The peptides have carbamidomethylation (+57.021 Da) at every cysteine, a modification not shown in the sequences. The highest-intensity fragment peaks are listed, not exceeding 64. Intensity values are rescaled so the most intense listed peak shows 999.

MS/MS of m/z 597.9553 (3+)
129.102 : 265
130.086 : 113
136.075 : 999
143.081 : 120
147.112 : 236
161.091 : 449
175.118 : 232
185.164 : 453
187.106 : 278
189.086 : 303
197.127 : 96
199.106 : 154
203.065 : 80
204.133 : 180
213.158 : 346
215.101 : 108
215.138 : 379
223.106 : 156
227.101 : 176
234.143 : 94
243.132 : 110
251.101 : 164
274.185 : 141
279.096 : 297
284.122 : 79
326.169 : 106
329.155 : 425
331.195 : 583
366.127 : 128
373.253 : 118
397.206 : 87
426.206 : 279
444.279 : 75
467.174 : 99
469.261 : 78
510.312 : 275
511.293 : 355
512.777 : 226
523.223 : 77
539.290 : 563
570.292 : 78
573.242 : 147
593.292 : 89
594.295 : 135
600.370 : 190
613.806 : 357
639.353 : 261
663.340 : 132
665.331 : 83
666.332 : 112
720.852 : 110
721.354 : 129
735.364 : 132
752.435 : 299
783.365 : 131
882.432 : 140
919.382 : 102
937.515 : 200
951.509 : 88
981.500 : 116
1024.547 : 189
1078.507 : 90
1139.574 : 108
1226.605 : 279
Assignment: TSYDVSDSGQLEHVVR
Estimated confidence: firm, 99%
Also possible: none found
Modifications: none | Molecular formula: C75H118N22O29 | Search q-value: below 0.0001 | Protein match: ATP-dependent 6-phosphofructokinase (PFKP, A0A671Z0U7) | Protein positions: 846-861 | Observed mass: 1790.844 Da | Stretches of unproven order: T1-S2, G9-Q10
What each peak is:
129.102 : 265 ?
130.086 : 113 ?
136.075 : 999 Imm-Y
143.081 : 120 ?
147.112 : 236 ?
161.091 : 449 a2
175.118 : 232 y1
185.164 : 453 ?
187.106 : 278 ?
189.086 : 303 b2
197.127 : 96 ?
199.106 : 154 ?
203.065 : 80 ?
204.133 : 180 ?
213.158 : 346 ?
215.101 : 108 ?
215.138 : 379 ?
223.106 : 156 ?
227.101 : 176 ?
234.143 : 94 ?
243.132 : 110 ?
251.101 : 164 ?
274.185 : 141 y2
279.096 : 297 ?
284.122 : 79 ?
326.169 : 106 ?
329.155 : 425 ?
331.195 : 583 ?
366.127 : 128 int. SYD
373.253 : 118 y3
397.206 : 87 ?
426.206 : 279 ?
444.279 : 75 ?
467.174 : 99 b4
469.261 : 78 y8^2
510.312 : 275 y4
511.293 : 355 ?
512.777 : 226 y9^2
523.223 : 77 ?
539.290 : 563 ?
570.292 : 78 y10^2
573.242 : 147 ?
593.292 : 89 ?
594.295 : 135 ?
600.370 : 190 ?
613.806 : 357 y11^2
639.353 : 261 y5
663.340 : 132 y12^2
665.331 : 83 ?
666.332 : 112 ?
720.852 : 110 y13^2
721.354 : 129 y13^2+i
735.364 : 132 ?
752.435 : 299 y6
783.365 : 131 ?
882.432 : 140 ?
919.382 : 102 ?
937.515 : 200 y8
951.509 : 88 ?
981.500 : 116 ?
1024.547 : 189 y9
1078.507 : 90 ?
1139.574 : 108 y10
1226.605 : 279 y11
Likely also present: LVTPHGESEQIGVIPSK, 3+, precursor 597.66. Ions: 147.112 -> y1; 213.158 -> b2; 234.143 -> y2; 331.195 -> y3; 444.279 -> y4; 600.370 -> y6; 1078.507 -> b10

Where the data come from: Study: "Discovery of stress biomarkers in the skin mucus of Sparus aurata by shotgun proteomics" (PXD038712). The sample under study is from Sparus aurata. The sample: material: skin mucus; treatment: hypoxia. Protease: trypsin. Instrument | Q Exactive.